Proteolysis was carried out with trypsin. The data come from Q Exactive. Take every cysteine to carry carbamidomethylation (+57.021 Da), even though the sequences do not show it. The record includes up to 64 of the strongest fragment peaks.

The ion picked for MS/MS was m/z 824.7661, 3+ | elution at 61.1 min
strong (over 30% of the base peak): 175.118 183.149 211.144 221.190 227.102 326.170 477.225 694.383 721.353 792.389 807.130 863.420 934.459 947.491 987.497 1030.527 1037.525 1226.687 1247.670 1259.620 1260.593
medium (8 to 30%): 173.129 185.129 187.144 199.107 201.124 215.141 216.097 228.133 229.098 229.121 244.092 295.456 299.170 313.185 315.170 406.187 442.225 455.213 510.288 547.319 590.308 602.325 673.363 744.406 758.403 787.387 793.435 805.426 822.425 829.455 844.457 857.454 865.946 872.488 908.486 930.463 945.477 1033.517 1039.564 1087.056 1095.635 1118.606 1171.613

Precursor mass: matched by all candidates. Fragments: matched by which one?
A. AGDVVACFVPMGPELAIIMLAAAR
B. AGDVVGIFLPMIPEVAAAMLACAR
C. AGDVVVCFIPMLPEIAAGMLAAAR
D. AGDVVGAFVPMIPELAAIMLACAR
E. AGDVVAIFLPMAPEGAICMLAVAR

The answer is B.

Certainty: 0.99
Marked peaks: 175.118 y1+; 216.097 a3+; 244.092 b3+; 313.185 int(VAAA); 326.170 int(PEV); 406.187 y3+; 442.225 b5+; 477.225 y4+; 590.308 y5+; 721.353 y6+; 792.389 y7+; 857.454 y16++; 863.420 y8+; 872.488 b9+; 934.459 y9+; 1033.517 y10+; 1259.620 y12+